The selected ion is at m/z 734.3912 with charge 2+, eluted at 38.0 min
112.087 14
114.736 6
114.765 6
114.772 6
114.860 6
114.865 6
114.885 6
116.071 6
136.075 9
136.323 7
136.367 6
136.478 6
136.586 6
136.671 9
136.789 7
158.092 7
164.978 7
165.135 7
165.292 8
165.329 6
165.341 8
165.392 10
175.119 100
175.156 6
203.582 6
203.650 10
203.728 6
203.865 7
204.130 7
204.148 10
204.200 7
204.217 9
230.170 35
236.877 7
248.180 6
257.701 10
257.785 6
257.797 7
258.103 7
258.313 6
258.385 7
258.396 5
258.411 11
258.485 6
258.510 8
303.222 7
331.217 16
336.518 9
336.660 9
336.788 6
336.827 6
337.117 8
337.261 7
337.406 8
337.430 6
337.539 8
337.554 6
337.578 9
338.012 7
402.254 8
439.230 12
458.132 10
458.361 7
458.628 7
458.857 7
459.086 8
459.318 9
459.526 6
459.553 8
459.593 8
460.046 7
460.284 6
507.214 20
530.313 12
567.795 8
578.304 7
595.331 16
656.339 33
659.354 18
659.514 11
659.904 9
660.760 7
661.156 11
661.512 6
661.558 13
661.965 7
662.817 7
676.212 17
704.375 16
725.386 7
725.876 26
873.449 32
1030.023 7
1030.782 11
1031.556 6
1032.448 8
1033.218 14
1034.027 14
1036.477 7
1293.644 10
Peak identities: 175.119 y1 | 230.170 cleaved tag | 873.449 b6 | 725.876 p-NH3^2+ | 659.354 b4 | 595.331 y4 | 331.217 b1 | 112.087 imm R-NH3 | 530.313 b3 | 136.075 imm Y | 402.254 b2 | 303.222 a1 | 725.386 p-H2O^2+ | 158.092 y1-NH3 | 578.304 y4-NH3
Peptide: (tmt)-TAQEVDTYRR
P(correct): 99%
Competing matches: none
Formula: C59[13C]4H103N18[15N]O21 | Monoisotopic mass: 1466.7680 Da | Precursor mass error: -0.1 ppm | Precursor neutral mass: 1466.768 Da | Stretches of unproven order: V5-D6, T7-R9

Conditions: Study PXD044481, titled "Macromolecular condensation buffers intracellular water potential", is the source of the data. Species of origin: Mus musculus. Recorded for this sample: material: primary lung fibroblasts; tmt channels: control, hypoosmotic, hyperosmotic, low temperature, high temperature (duplicates) mixed in one run. Proteins were digested with trypsin. Instrument: Q Exactive, HCD.